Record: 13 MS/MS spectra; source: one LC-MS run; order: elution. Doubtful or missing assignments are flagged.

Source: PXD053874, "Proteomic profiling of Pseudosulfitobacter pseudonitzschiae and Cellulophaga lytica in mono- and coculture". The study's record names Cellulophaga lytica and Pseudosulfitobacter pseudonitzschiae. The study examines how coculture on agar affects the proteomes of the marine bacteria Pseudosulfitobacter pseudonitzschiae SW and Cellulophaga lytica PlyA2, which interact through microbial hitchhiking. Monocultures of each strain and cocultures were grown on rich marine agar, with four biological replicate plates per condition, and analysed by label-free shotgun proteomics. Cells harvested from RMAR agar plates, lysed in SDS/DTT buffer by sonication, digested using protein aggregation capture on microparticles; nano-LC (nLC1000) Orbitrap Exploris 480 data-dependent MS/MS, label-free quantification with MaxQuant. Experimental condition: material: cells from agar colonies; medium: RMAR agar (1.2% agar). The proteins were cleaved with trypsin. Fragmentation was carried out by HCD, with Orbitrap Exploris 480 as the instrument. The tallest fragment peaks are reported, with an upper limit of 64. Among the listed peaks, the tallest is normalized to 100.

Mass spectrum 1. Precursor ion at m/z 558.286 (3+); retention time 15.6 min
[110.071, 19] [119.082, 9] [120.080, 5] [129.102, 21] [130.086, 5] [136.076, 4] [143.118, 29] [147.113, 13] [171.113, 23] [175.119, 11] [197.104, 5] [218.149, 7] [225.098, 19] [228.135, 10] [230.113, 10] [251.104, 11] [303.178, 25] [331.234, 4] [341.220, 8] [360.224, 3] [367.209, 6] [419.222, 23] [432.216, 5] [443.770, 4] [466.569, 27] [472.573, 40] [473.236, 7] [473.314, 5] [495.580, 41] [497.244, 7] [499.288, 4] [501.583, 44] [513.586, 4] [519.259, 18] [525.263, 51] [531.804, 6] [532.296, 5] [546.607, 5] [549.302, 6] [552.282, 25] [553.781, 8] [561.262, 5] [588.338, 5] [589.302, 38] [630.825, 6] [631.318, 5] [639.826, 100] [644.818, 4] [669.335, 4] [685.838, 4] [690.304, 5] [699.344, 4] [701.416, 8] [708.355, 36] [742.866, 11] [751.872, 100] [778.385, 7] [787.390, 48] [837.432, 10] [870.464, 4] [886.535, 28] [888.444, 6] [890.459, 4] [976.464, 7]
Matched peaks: 175.119: y1; 303.178: y2; 432.216: y3; 561.262: y4; 690.304: y5; 497.244: y7++; 553.781: y8++; 589.302: y9++; 639.826: y10++; 708.355: y11++; 472.573: y11+++; 751.872: y12++; 501.583: y12+++; 787.390: y13++; 525.263: y13+++; 171.113: b2; 685.838: b12++; 630.825: y10-H2O++; 631.318: y10-NH3++; 699.344: y11-H2O++; 742.866: y12-H2O++; 778.385: y13-H2O++; 143.118: a2; 552.282: p-H2O+++; 197.104: int SH-CO; 225.098: int SH; 110.071: imm. H; 120.080: imm. F
Call: VASHTAIFREEEQR
Estimated probability: 99%
Elemental formula: C71H113N23O24; Share of listed intensity explained: 66%; Backbone bonds with an ion: 12 of 13; Neutral mass: 1671.836 Da

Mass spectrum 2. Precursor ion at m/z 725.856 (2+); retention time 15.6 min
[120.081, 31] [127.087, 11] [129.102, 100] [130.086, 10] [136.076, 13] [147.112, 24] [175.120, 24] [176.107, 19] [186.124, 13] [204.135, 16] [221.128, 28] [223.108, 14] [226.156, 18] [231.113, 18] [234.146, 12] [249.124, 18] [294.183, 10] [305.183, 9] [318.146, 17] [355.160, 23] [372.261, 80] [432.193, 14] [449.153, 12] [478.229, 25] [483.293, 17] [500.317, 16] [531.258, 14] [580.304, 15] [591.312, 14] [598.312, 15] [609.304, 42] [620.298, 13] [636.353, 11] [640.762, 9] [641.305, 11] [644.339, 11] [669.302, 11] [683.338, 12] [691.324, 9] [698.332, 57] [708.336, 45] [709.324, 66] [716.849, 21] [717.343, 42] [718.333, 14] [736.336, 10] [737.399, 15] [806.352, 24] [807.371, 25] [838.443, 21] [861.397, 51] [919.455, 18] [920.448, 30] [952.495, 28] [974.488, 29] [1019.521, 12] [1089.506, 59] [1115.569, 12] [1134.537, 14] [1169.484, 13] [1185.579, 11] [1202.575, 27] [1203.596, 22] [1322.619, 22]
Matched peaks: 147.112: y1; 204.135: y2; 305.183: y3; 620.298: y6; 806.352: y8; 919.455: y9; 186.124: b2; 432.193: b4; 531.258: b5; 644.339: b6; 129.102: y1-H2O; 130.086: y1-NH3; 716.849: p-NH3++
Call: KGMDVLADNNSTGK at M+1
Estimated probability: 90%
Elemental formula: C58H100N18O23S; Share of listed intensity explained: 20%; Backbone bonds with an ion: 8 of 13; Neutral mass: 1449.697 Da (M+1 peak)

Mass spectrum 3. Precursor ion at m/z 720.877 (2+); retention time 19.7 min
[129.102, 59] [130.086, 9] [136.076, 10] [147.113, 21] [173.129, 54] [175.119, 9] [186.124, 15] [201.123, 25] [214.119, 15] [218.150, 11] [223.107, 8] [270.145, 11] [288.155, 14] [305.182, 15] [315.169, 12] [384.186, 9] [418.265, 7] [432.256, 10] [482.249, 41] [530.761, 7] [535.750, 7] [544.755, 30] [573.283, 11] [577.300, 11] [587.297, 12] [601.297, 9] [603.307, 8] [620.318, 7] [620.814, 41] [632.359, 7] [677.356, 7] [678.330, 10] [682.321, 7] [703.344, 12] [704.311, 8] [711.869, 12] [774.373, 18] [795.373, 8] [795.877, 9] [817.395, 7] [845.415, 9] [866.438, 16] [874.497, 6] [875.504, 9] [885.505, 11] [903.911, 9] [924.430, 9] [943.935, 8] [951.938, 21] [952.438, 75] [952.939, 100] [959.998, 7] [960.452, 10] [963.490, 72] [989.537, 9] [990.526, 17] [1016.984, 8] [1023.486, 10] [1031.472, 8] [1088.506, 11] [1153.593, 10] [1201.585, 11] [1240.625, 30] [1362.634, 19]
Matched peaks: 147.113: y1; 218.150: y2; 305.182: y3; 418.265: y4; 632.359: y6; 874.497: y8; 620.318: y11++; 201.123: b2; 288.155: b3; 129.102: y1-H2O; 130.086: y1-NH3; 270.145: b3-H2O; 173.129: a2; 136.076: imm. Y; 620.814: y11++ M+1; 875.504: y8 M+1
Call: SLSYDNKDVLSAK at M+1
Estimated probability: 95%
Elemental formula: C62H102N16O23; Share of listed intensity explained: 28%; Backbone bonds with an ion: 8 of 12; Neutral mass: 1439.739 Da (M+1 peak)

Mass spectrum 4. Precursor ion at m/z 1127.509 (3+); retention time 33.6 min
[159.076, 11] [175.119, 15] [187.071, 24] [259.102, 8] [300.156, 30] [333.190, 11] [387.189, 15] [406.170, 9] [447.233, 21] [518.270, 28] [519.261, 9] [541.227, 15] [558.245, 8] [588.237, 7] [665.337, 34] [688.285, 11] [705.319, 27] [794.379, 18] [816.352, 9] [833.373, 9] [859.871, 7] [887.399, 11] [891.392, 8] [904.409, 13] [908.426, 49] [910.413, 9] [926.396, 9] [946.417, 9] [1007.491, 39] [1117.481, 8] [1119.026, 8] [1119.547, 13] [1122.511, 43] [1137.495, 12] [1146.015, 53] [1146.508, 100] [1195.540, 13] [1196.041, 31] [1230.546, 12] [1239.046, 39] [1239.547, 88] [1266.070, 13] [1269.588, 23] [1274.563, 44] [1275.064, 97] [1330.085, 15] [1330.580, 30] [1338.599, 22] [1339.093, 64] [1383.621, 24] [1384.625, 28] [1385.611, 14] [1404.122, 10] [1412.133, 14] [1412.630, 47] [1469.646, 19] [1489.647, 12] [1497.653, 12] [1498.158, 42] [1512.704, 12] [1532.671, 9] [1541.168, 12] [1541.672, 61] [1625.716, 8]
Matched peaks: none
Call: none found
Neutral mass: 3379.505 Da

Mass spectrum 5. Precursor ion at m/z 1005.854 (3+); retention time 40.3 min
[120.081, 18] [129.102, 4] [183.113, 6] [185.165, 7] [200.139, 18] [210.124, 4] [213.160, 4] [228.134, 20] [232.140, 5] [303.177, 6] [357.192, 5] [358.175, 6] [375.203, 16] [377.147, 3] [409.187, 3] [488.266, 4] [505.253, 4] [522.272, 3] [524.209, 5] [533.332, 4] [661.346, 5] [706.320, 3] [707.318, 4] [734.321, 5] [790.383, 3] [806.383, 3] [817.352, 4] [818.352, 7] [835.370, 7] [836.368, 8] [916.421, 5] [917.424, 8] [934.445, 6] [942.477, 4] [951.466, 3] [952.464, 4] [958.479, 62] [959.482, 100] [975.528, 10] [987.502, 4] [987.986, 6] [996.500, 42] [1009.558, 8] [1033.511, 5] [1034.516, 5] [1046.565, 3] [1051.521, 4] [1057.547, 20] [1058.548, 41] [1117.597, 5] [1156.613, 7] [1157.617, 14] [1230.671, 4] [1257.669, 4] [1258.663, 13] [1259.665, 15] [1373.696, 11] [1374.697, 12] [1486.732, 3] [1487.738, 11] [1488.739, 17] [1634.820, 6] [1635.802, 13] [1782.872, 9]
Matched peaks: 533.332: y5; 1009.558: y9; 129.102: y1-H2O; 120.081: imm. F
Call: AAVSTTTINKNEFDAGTGNIYEAISIVSK at M+1
Estimated probability: 50%
Lower-ranked matches: another sequence or form (confidence 50%)
Neutral mass: 3014.540 Da (M+1 peak)

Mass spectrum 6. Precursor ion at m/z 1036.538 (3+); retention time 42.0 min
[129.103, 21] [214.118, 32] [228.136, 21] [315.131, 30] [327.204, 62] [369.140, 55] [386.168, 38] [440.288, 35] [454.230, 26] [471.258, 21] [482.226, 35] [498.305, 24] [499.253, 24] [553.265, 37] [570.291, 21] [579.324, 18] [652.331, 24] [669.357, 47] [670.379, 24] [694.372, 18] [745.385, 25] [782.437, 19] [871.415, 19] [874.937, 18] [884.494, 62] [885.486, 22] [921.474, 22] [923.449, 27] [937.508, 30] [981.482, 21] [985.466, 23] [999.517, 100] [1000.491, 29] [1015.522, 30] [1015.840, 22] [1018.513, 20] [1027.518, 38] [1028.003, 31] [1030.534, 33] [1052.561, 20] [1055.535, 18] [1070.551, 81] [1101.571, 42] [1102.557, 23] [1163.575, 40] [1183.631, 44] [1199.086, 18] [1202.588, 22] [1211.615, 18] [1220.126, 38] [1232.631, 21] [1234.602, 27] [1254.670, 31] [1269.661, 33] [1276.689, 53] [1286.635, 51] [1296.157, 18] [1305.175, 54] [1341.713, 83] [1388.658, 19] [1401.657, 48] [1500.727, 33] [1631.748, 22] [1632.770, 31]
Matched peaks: 498.305: y4; 884.494: y8; 999.517: y9; 1070.551: y10; 1183.631: y11; 1254.670: y12; 1341.713: y13; 1027.518: y20++; 1163.575: y23++; 1220.126: y24++; 1269.661: y25++; 1305.175: y26++; 315.131: b3; 386.168: b4; 499.253: b5; 570.291: b6; 669.357: b7; 782.437: b8; 129.103: y1-H2O; 1018.513: y20-H2O++; 1211.615: y24-NH3++; 1296.157: y26-H2O++; 369.140: b4-NH3; 482.226: b5-NH3; 553.265: b6-NH3; 652.331: b7-NH3; 471.258: a5; 1030.534: p-H2O+++; 228.136: int IN
Call: QGEAIAVLSNAAGEDINISALAN(deam)GTLDHLTK
Estimated probability: 90%
Elemental formula: C132H219N37O49; Share of listed intensity explained: 53%; Backbone bonds with an ion: 14 of 30; Neutral mass: 3106.592 Da

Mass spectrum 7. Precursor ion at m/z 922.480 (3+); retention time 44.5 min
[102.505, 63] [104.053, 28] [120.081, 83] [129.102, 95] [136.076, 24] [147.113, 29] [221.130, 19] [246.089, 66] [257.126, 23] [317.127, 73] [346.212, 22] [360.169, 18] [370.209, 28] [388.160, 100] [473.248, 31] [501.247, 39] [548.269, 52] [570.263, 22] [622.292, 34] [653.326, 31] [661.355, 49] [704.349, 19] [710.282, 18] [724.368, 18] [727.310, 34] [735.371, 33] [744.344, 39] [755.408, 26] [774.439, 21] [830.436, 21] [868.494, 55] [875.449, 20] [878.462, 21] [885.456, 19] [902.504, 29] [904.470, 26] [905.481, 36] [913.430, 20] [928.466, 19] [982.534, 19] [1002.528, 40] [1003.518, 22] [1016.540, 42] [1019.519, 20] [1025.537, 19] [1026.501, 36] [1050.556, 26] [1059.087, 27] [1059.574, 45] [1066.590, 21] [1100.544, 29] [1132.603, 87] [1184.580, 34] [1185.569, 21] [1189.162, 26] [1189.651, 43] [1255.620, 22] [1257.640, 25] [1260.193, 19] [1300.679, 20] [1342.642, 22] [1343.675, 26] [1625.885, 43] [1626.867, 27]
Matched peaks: 147.113: y1; 346.212: y3; 548.269: y5; 661.355: y6; 774.439: y7; 902.504: y8; 1016.540: y9; 1300.679: y12; 1002.528: y18++; 1132.603: y20++; 1189.162: y21++; 1260.193: y23++; 246.089: b2; 317.127: b3; 388.160: b4; 501.247: b5; 129.102: y1-H2O; 885.456: y8-NH3; 1050.556: y19-NH3++; 830.436: b8-H2O; 724.368: b13-NH3++; 360.169: a4; 257.126: int NAA; 370.209: int NAAI; 104.053: imm. M; 120.081: imm. F; 136.076: imm. Y
Call: MNAAIFLSYKPVEGNLNQLLSDAQK at M+1
Estimated probability: 80%
Lower-ranked matches: another sequence or form (confidence 20%)
Neutral mass: 2764.418 Da (M+1 peak)

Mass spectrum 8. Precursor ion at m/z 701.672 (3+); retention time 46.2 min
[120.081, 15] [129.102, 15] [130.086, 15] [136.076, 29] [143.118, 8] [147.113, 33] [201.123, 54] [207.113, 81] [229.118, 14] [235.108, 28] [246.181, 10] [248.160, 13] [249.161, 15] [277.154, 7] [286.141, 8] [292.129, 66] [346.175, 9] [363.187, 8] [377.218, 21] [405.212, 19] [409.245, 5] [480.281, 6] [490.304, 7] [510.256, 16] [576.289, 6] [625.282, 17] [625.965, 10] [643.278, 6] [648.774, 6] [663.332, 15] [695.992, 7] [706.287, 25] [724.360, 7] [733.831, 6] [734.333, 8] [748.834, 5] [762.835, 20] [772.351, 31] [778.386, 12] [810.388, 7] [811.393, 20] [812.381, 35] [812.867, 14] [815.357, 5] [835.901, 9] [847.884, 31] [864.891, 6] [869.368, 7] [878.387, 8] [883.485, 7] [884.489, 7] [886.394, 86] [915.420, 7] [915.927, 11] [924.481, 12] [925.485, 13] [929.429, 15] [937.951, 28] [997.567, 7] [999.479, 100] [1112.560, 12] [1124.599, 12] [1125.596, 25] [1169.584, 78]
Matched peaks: 147.113: y1; 246.181: y2; 409.245: y3; 480.281: y4; 778.386: y14++; 835.901: y15++; 937.951: y17++; 663.332: y18+++; 229.118: b2; 286.141: b3; 929.429: b9; 129.102: y1-H2O; 130.086: y1-NH3; 815.357: b8-NH3; 201.123: a2; 695.992: p-NH3+++; 120.081: imm. F; 136.076: imm. Y
Call: DLGFDAVNPTEVDLVAYVK and a calcium ion in place of two protons (+37.947 Da), position not fixed by the fragments
Estimated probability: 90%
Neutral mass: 2101.994 Da

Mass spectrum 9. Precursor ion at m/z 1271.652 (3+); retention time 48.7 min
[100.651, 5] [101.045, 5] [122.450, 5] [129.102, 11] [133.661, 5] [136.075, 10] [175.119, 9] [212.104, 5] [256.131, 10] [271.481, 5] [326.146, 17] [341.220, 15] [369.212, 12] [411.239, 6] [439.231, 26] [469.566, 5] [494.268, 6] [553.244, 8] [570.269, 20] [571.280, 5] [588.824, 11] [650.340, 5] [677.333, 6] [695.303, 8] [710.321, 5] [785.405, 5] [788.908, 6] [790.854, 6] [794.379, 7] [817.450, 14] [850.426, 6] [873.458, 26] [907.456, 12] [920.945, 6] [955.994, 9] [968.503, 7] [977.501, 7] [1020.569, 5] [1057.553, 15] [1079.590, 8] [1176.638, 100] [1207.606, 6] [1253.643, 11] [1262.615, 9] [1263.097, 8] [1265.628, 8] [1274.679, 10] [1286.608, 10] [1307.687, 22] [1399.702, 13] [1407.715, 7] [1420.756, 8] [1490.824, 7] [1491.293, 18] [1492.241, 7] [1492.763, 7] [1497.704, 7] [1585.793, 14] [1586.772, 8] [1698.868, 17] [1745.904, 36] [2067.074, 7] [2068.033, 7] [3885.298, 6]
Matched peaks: 175.119: y1; 817.450: y8; 1079.590: y10; 1176.638: y11; 588.824: y11++; 1307.687: y12; 1420.756: y13; 1745.904: y16; 873.458: y16++; 1057.553: y20++; 1286.608: b12; 1399.702: b13; 1585.793: b15; 1698.868: b16; 977.501: b19++; 2067.074: b20; 1265.628: p-NH3+++; 212.104: int NP; 256.131: int PTG; 326.146: int PNN; 341.220: int GLIG; 369.212: int LPTG; 439.231: int IPNN; 570.269: int PNNLM; 136.075: imm. Y
Call: YFNPIGAHESGLIGELPTGIPNNLMPYVTQTAAGIR at M+1
Estimated probability: 85%
Lower-ranked matches: another sequence or form (confidence 15%)
Elemental formula: C172H267N45O51S; Share of listed intensity explained: 61%; Backbone bonds with an ion: 12 of 35; Neutral mass: 3811.934 Da (M+1 peak)

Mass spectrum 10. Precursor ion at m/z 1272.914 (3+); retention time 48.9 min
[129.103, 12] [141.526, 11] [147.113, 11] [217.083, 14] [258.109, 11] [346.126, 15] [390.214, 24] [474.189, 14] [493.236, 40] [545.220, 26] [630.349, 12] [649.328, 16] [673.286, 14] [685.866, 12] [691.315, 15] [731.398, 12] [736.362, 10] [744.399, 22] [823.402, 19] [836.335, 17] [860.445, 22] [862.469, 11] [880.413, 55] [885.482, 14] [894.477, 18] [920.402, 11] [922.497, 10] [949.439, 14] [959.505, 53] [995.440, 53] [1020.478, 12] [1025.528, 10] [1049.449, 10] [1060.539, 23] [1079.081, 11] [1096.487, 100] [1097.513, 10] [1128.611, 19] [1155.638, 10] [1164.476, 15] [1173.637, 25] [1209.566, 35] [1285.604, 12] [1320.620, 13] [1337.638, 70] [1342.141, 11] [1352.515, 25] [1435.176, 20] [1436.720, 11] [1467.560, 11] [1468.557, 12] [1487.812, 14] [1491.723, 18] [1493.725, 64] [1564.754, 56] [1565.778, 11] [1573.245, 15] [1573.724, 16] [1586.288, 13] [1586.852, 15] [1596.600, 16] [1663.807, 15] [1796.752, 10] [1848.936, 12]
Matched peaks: 147.113: y1; 390.214: y3; 691.315: y5; 920.402: y7; 1049.449: y8; 1164.476: y9; 1352.515: y11; 1467.560: y12; 1596.600: y13; 1796.752: y15; 217.083: b2; 346.126: b3; 474.189: b4; 545.220: b5; 673.286: b6; 836.335: b7; 949.439: b8; 1020.478: b9; 129.103: y1-H2O; 1468.557: y12 M+1
Call: SEEQAQYLADLSAKYPIISIEDGMDENDWDGWK
Estimated probability: 99%
Elemental formula: C168H246N40O60S; Share of listed intensity explained: 22%; Backbone bonds with an ion: 18 of 32; Neutral mass: 3815.720 Da

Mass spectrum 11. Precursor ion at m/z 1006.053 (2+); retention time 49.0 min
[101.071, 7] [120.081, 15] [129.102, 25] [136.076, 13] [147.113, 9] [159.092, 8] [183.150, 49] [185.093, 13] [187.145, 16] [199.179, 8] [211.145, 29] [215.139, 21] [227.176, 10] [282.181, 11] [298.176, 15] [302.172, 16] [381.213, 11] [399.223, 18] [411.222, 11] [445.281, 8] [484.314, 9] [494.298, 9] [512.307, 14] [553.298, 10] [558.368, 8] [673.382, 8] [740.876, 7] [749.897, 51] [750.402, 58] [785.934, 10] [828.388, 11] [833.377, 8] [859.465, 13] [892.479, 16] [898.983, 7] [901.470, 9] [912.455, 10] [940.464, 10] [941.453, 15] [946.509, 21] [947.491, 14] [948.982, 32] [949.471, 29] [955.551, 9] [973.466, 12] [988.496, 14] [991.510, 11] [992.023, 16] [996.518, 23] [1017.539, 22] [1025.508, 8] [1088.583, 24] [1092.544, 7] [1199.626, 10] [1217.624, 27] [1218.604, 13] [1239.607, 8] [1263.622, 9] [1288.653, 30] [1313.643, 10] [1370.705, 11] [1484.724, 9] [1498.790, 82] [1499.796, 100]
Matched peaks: 147.113: y1; 445.281: y4; 558.368: y5; 673.382: y6; 859.465: y7; 946.509: y8; 1017.539: y9; 1088.583: y10; 1217.624: y11; 1288.653: y12; 1498.790: y14; 749.897: y14++; 215.139: b2; 302.172: b3; 399.223: b4; 512.307: b5; 129.102: y1-H2O; 1199.626: y11-H2O; 381.213: b4-H2O; 494.298: b5-H2O; 187.145: a2; 484.314: a5; 282.181: int PLA; 298.176: int LSP; 411.222: int PLAE; 553.298: int PLAEAA; 159.092: imm. W; 750.402: y14++ M+1; 1499.796: y14 M+1
Call: TLSPIPLAEAASWDLNAIK at M+1
Estimated probability: 99%
Elemental formula: C92H148N22O28; Share of listed intensity explained: 58%; Backbone bonds with an ion: 14 of 18; Neutral mass: 2010.091 Da (M+1 peak)

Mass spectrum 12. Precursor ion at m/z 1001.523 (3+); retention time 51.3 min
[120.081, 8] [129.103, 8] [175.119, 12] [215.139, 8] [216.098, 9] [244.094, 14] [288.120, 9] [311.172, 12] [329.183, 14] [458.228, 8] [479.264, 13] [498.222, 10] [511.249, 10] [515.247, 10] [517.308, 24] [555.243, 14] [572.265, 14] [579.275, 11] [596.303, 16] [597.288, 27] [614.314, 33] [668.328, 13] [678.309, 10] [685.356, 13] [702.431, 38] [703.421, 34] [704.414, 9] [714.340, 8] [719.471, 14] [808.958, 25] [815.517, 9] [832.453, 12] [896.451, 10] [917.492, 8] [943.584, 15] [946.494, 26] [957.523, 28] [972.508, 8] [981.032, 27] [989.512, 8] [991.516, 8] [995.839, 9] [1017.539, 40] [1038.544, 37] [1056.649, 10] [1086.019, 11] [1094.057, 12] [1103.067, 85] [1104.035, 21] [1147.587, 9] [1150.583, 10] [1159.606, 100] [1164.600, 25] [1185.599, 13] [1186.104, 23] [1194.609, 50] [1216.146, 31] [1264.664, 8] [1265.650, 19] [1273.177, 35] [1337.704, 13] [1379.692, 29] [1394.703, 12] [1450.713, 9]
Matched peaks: 175.119: y1; 517.308: y4; 832.453: y7; 946.494: y8; 1017.539: y9; 1164.600: y10; 1265.650: y11; 1379.692: y12; 1194.609: y22++; 288.120: b3; 515.247: b5; 614.314: b6; 1147.587: y10-NH3; 1185.599: y22-H2O++; 1186.104: y22-NH3++; 498.222: b5-NH3; 596.303: b6-H2O; 597.288: b6-NH3; 311.172: int NVP; 329.183: int TLN; 458.228: int ETLN; 511.249: int PGINE; 120.081: imm. F
Call: GETLNVPGINELGNTINTFANESVTQLR at M+1
Estimated probability: 90%
Elemental formula: C128H209N37O46; Share of listed intensity explained: 36%; Backbone bonds with an ion: 11 of 27; Neutral mass: 3001.547 Da (M+1 peak)

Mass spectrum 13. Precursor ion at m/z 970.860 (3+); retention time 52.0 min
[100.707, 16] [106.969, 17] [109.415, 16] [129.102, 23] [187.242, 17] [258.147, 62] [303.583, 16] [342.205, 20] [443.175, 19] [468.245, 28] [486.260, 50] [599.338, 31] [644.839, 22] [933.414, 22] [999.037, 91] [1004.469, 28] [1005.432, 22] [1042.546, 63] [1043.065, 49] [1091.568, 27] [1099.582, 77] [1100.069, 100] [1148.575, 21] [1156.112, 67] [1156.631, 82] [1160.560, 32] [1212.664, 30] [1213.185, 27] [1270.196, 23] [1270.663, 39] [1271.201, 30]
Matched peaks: 933.414: y9; 1004.469: y10; 1160.560: y12; 644.839: y13++; 999.037: y20++; 1042.546: y21++; 1099.582: y22++; 1156.112: y23++; 1212.664: y24++; 1270.196: y25++; 258.147: b3; 486.260: b5; 599.338: b6; 129.102: y1-H2O; 1270.663: y13-H2O; 468.245: b5-H2O; 342.205: int LLD
Call: SGLLDLLNSPIGSQIIKGVAGQAGESEQK at M+1
Estimated probability: 90%
Elemental formula: C125H213N35O44; Share of listed intensity explained: 61%; Backbone bonds with an ion: 11 of 28; Neutral mass: 2909.558 Da (M+1 peak)